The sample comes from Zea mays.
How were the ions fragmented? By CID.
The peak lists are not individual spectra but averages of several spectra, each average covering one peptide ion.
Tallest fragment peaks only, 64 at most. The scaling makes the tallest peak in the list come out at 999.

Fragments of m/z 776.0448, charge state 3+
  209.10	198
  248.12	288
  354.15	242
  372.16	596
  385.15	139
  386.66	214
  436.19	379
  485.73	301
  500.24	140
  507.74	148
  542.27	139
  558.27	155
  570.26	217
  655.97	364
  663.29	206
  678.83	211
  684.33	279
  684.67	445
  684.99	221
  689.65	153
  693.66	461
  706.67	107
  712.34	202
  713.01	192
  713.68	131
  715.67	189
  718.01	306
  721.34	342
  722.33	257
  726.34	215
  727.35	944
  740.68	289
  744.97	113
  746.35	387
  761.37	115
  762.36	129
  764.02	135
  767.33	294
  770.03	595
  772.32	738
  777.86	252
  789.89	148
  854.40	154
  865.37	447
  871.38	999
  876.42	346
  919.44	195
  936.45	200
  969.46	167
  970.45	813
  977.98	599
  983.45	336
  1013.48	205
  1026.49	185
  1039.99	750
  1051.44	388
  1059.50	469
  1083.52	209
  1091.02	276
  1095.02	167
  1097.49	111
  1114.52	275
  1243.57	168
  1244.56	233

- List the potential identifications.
  - HAYPTSDVVIETHKEEELTGA (99%)

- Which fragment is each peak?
  248.12 → y3
876.42 → y8
1013.48 → y9
1114.52 → y10
1243.57 → y11
678.83 → y12++
977.98 → y18++
1059.50 → y19++
706.67 → y19+++
1095.02 → y20++
209.10 → b2
372.16 → b3
570.26 → b5
772.32 → b7
386.66 → b7++
871.38 → b8
436.19 → b8++
970.45 → b9
485.73 → b9++
1083.52 → b10
542.27 → b10++
789.89 → b14++
854.40 → b15++
983.45 → b17++
1039.99 → b18++
1097.49 → y10-NH3
969.46 → y18-NH3++
354.15 → b3-H2O
770.03 → parent-H2O+++
1244.56 → y11 M+1